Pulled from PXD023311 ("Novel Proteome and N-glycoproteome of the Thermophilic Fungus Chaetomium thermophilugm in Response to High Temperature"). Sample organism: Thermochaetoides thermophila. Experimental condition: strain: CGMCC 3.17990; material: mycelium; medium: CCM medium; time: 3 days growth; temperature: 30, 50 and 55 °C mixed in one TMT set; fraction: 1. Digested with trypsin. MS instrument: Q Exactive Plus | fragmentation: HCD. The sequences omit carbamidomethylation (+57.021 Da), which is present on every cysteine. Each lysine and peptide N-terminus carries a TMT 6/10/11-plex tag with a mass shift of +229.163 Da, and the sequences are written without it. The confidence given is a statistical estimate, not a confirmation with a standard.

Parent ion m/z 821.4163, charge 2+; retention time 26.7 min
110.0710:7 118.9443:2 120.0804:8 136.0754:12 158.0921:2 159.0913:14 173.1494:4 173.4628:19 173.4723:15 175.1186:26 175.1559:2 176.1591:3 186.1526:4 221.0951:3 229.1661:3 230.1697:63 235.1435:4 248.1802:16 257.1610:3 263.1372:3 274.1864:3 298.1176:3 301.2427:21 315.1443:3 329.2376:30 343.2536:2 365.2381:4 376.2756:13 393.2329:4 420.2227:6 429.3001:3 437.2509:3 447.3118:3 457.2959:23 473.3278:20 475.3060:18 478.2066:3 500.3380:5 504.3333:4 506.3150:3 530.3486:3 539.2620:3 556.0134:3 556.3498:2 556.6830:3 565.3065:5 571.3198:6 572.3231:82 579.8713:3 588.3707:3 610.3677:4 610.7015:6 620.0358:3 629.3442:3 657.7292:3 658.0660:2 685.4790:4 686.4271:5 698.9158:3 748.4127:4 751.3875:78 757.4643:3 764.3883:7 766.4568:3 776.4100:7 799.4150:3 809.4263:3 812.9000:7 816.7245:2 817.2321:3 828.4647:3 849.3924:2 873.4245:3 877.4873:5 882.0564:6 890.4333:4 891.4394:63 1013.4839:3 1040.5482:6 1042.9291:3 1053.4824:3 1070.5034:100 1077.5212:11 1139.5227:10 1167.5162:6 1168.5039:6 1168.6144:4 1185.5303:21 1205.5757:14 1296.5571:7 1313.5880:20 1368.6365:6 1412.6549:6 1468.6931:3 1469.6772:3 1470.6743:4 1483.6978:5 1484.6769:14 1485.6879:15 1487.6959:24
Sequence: VQN[Deamidated]GFDWQYVR (0.99)
Elemental formula: C73[13C]4H109N18[15N]O21 | Theoretical neutral mass: 1640.8150 Da | Precursor error: +1.9 ppm | Intensity explained: 66% | Bonds covered: 10 of 10 | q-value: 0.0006 | Species: Chaetomium thermophilum | Measured neutral mass: 1640.818 Da | Stretches of unproven order: none
Peaks accounted for:
imm. F: 120.08
imm. Y: 136.08
y1-NH3: 158.09
imm. W: 159.09
y1: 175.12
cleaved tag: 230.17
YV-CO internal: 235.14
y2-NH3: 257.16
YV internal: 263.14
y2: 274.19
a1: 301.24
WQ internal: 315.14
b1: 329.24
y3-NH3: 420.22
a2: 429.30
y3: 437.25
b2: 457.30
WQY internal: 478.21
y4: 565.31
b3: 572.32
b4: 629.34
a5: 748.41
y5: 751.39
b5: 776.41
precursor-NH3(2+): 812.90
y6-NH3: 849.39
b6-H2O: 873.42
b6: 891.44
y7: 1013.48
y8-NH3: 1053.48
y8: 1070.50
b7: 1077.52
y9-H2O: 1167.52
y9-NH3: 1168.50
y9: 1185.53
b8: 1205.58
y10-NH3: 1296.56
y10: 1313.59
b9: 1368.64